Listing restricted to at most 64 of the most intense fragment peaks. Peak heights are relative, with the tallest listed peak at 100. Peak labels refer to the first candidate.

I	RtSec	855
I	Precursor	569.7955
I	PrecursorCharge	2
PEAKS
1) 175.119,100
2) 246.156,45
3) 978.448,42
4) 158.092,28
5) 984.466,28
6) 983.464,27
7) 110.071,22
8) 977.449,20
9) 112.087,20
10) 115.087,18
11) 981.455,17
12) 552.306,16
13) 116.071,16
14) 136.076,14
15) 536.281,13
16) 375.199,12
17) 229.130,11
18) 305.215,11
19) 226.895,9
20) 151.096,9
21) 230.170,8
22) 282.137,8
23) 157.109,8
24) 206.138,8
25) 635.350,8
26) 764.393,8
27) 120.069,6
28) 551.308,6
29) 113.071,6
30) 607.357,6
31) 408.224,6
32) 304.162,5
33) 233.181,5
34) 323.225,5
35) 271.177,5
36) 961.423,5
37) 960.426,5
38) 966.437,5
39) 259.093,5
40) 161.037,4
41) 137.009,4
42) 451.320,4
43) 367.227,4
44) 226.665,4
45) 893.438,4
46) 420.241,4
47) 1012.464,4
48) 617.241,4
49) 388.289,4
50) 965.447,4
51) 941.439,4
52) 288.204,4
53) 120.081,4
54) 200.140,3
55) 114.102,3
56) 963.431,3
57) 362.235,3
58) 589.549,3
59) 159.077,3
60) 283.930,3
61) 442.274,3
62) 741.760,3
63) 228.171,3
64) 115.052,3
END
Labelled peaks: 175.119: y1 | 246.156: y2 | 158.092: y1-NH3 | 112.087: imm. R-NH3 | 536.281: b2 | 375.199: y3 | 229.130: y2-NH3 | 305.215: tag ion | 157.109: y1-H2O | 635.350: b3 | 764.393: b4 | 607.357: a3 | 408.224: b1 | 893.438: b5
Best match: (+304.21)-CQVEEAR (98%)
PTMs: a TMTpro tag on the N-terminus | Monoisotopic mass: 1137.5773 Da | Mass error: -0.7 ppm | Explained intensity: 41% | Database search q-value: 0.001 | Organism: Homo sapiens

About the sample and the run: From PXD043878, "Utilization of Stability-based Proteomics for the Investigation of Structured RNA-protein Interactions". Material from Homo sapiens was analysed. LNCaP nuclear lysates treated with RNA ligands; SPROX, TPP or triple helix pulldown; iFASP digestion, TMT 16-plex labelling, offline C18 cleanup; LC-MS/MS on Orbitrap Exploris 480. Proteins were subjected to digestion with trypsin. Mass spectrometer Orbitrap Exploris 480, fragmentation HCD.